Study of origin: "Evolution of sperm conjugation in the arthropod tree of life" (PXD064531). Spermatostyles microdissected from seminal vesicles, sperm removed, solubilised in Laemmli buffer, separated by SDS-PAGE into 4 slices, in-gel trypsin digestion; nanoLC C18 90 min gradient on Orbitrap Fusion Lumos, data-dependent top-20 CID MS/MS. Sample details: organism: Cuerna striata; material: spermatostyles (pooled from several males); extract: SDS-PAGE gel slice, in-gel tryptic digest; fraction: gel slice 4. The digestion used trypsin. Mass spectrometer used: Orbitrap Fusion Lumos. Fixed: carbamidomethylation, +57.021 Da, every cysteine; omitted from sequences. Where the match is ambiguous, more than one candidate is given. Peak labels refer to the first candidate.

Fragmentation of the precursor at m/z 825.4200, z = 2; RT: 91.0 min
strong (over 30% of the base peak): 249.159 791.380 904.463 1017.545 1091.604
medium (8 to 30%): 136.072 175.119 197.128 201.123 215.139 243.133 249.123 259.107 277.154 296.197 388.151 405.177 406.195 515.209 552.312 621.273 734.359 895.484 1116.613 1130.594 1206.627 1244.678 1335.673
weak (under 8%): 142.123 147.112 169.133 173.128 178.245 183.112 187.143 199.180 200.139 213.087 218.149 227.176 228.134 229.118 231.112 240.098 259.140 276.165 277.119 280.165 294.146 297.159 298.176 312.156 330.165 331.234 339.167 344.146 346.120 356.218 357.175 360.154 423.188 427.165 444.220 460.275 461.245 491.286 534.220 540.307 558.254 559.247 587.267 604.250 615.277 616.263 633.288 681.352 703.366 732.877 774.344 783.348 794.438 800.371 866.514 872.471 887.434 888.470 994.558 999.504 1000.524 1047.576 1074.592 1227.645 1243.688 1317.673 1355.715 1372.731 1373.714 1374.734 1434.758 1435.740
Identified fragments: 175.119: y1, 249.123: a2, 259.107: b2-H2O, 259.140: y2-NH3, 276.165: y2, 277.119: b2, 339.167: int EQV-H2O, 357.175: int EQV, 388.151: b3-H2O, 405.177: int FEQ, 444.220: y4-NH3, 461.245: y4, 534.220: b4, 604.250: y5-NH3, 615.277: b5-H2O, 616.263: b5-NH3, 621.273: y5, 633.288: b5, 734.359: y6, 791.380: y7, 887.434: y8-NH3, 904.463: y8, 1000.524: y9-NH3, 1017.545: y9, 1116.613: y10, 1227.645: y11-NH3, 1244.678: y11, 1355.715: y12-H2O, 1373.714: y12
Best candidate: Q[+0.9840]FEQVLLGICGQTR
Estimated confidence: 0.99
Chemical formula: C71H116N20O23S
Monoisotopic mass: 1648.8243 Da
Precursor mass error: +0.7 ppm
Backbone bonds with an ion: 11 of 13
From protein: Pulmonary surfactant-associated protein B (g.27748, A0A1B6ELR6)
Neutral mass: 1648.825 Da
Order not shown by the fragments: Q1-F2, G11-Q12